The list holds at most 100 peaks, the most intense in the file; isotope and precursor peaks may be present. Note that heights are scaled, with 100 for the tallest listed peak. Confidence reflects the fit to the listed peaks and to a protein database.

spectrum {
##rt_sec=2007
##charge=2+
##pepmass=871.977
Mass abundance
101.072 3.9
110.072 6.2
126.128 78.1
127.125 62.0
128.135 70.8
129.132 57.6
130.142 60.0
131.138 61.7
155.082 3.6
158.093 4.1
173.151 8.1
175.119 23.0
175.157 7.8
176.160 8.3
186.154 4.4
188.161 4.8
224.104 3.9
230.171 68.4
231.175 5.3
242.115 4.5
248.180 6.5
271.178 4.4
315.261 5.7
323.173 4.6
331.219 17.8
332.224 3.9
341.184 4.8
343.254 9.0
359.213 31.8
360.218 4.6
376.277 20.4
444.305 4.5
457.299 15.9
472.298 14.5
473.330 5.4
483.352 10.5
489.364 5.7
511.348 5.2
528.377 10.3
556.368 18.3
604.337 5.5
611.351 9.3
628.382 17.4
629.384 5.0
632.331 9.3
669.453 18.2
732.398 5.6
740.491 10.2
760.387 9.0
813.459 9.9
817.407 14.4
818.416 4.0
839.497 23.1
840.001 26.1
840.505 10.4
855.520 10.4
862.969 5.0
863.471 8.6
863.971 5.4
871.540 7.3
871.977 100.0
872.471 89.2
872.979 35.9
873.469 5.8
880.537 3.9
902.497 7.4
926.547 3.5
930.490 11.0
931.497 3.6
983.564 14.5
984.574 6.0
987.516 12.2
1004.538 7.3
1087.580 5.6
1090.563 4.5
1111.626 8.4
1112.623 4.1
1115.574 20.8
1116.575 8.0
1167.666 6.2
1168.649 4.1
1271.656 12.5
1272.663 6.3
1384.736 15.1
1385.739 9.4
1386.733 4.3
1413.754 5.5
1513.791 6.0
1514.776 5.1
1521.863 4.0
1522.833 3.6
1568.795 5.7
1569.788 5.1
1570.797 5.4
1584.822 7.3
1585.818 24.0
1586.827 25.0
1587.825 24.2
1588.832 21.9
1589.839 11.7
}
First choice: [+229.1629]-ELC[+57.0215]QGLGQPGSVLR, probability 99%
Modifications: a TMT 6/10/11-plex tag on the N-terminus and carbamidomethylation on C3 | Molecular formula: C71[13C]4H128N21[15N]O23S | Calculated mass: 1741.9348 Da | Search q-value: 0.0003 | Source protein: Ribonuclease inhibitor (RNH1, P13489) | Neutral mass: 1741.939 Da
Fragment ions:
871.98: p++
872.47: p++ isotope
126.13: tag reporter
128.14: tag reporter
230.17: intact tag
127.13: tag reporter
131.14: tag reporter
130.14: tag reporter
129.13: tag reporter
872.98: p++ 2nd isotope
359.21: b1
175.12: y1
1115.57: b8
331.22: a1
628.38: y6
1384.74: y13
472.30: b2
983.56: y10
817.41: b5
1271.66: y12
987.52: b7
930.49: b6
813.46: y8
1385.74: y13 isotope
611.35: y6-NH3
632.33: b3
760.39: b4
863.47: p-NH3++
1111.63: y11
1116.58: b8 isotope
902.50: a6
1272.66: y12 isotope
984.57: y10 isotope
1087.58: a8
732.40: a4
604.34: a3
863.97: p-NH3++ isotope
231.18: intact tag isotope
629.38: y6 isotope
862.97: p-H2O++
341.18: PGSV internal
360.22: b1 isotope
242.12: PGS internal
444.31: a2
271.18: y2-NH3
1386.73: y13 2nd isotope
158.09: y1-NH3
1112.62: y11 isotope
818.42: b5 isotope
101.07: Imm-Q
332.22: a1 isotope
224.10: PGS-H2O internal
931.50: b6 isotope
926.55: y9

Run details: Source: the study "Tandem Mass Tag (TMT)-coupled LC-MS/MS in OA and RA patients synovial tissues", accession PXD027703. This sample is of Homo sapiens origin. Quantitative proteomics comparing synovial tissue from rheumatoid arthritis and osteoarthritis patients undergoing joint replacement. Patient samples were pooled into three groups per disease, TMT-labelled, combined into one multiplex and fractionated by high pH reversed phase; each run is one fraction of the mixed sample. Recorded for this sample: run type: fraction series; material: synovial tissue; mixed groups: rheumatoid arthritis pools and osteoarthritis pools; extract: high pH reversed-phase peptide fraction. The enzyme used for digestion was trypsin. Instrument and fragmentation method: Q Exactive, HCD.